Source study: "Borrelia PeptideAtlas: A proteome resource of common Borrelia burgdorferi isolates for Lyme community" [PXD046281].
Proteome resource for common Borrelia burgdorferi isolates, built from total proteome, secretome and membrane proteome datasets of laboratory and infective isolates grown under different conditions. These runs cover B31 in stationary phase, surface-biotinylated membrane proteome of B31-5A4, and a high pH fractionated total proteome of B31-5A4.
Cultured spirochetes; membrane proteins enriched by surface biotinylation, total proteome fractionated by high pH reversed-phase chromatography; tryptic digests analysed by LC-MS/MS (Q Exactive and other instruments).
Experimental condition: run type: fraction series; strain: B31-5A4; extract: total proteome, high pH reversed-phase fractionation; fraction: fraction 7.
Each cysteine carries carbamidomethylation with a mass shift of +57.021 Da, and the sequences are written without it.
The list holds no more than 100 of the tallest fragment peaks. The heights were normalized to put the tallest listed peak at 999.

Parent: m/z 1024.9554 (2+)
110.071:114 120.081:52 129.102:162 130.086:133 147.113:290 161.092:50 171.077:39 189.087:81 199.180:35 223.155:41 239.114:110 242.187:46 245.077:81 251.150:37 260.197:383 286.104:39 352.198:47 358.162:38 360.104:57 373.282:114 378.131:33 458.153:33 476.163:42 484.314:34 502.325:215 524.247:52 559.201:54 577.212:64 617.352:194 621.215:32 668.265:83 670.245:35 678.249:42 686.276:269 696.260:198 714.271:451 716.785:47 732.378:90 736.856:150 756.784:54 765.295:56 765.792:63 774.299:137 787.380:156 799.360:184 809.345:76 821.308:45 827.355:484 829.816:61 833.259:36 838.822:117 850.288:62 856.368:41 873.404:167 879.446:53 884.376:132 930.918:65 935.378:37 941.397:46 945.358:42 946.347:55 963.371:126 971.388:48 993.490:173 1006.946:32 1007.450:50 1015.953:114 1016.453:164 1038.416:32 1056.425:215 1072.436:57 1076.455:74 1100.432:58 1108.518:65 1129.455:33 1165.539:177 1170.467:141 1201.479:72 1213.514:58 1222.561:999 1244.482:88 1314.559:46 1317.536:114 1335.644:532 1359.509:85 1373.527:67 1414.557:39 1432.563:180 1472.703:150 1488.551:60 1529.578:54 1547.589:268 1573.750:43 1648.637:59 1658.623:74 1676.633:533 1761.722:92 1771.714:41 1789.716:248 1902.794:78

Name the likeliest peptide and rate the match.
STN[Deamidated]GDTHLGGDNFDDEIIK, probability 99%

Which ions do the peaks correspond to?
- 1222.561: y11
- 1676.633: b16
- 1335.644: y12
- 827.355: b8
- 714.271: b7
- 260.197: y2
- 147.113: y1
- 686.276: a7
- 1547.589: b15
- 1789.716: b17
- 1056.425: b11
- 502.325: y4
- 696.260: b7-18
- 617.352: y5
- 799.360: a8
- 1432.563: b14
- 1165.539: y10
- 993.490: y8
- 873.404: y16^2
- 1016.453: p-17^2
- 129.102: y1-18
- 787.380: y14^2
- 1472.703: y13
- 736.856: y13^2
- 1170.467: b12
- 774.299: b15^2
- 130.086: y1-17
- 884.376: b9
- 838.822: b16^2
- 1015.953: p-18^2
- 1317.536: b13
- 110.071: Imm-H
- 373.282: y3
- 239.114: internal TH
- 1761.722: a17
- 732.378: y6
- 189.087: b2
- 245.077: internal DE
- 1902.794: b18
- 809.345: b8-18
- 1658.623: b16-18
- 930.918: y17^2
- 1108.518: y9
- 577.212: b6
- 765.792: b15-17^2
- 829.816: b16-18^2
- 1648.637: a16
- 360.104: internal DDE
- 765.295: b15-18^2
- 559.201: b6-18
- 1529.578: b15-18
- 879.446: y7
- 120.081: Imm-F
- 161.092: a2
- 716.785: b14^2
- 352.198: internal THL
- 941.397: b10
- 242.187: y2-18
- 1573.750: y14
- 476.163: b5
- 223.155: internal HL-28
- 1771.714: b17-18
- 171.077: b2-18
- 286.104: b3-18
- 1414.557: b14-18
- 358.162: internal DEI
- 251.150: internal HL
- 484.314: y4-18
- 458.153: b5-18
- 378.131: internal FDD
- 1038.416: b11-18

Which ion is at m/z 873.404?
m/z 873.404 is due to y16^2, that is, the last 16 residues (GDTHLGGDNFDDEIIK), charge 2+.